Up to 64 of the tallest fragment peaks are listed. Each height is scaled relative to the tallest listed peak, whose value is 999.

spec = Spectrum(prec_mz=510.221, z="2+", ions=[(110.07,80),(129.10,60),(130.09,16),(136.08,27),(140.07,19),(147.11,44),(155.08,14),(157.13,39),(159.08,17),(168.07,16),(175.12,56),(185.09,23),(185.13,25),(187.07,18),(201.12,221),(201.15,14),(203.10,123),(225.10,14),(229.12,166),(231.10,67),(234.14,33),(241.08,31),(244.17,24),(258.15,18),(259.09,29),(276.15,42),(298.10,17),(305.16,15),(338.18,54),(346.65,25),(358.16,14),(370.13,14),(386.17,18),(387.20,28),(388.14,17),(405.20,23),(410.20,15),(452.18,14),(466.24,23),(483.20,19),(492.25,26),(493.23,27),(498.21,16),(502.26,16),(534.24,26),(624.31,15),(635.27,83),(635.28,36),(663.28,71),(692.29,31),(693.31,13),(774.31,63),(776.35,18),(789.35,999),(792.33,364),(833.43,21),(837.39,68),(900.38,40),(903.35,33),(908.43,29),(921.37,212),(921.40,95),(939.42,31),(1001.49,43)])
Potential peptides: {"TEPGHC[Carbamidomethyl]YR": "very high, 99%"}
Modified residues: carbamidomethylation on C6 | Elemental formula: C42H62N14O14S | Calculated mass: 1018.4291 Da | Bond coverage: 6 of 7 | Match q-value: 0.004 | From protein: Probable ATP-dependent RNA helicase DHX37 (DHX37, Q8IY37) | Position in protein: 675-682 | Protein's organism: Homo sapiens | Observed mass: 1018.427 Da
Ions assigned: H immonium at 110.07, Y immonium at 136.08, internal PG at 155.08, y1 at 175.12, a2 at 203.10, b2 at 231.10, internal HC[Carbamidomethyl] at 298.10, y2 at 338.18, y5 2+ at 346.65, y3 at 498.21, y4 at 635.27, y5 at 692.29, y6 at 789.35, y7-H2O at 900.38

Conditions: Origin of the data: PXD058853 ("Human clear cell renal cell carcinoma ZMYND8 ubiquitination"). The material is from Homo sapiens. Experimental condition: strain: HEK293T; material: cell lysate immunoprecipitate; genotype: overexpression of tagged ZMYND8, ubiquitin and SPOP. Protein cleavage by trypsin. Instrument used: LTQ Orbitrap Elite. Processing: isotope clusters collapsed and converted to charge 1; other peaks left as measured.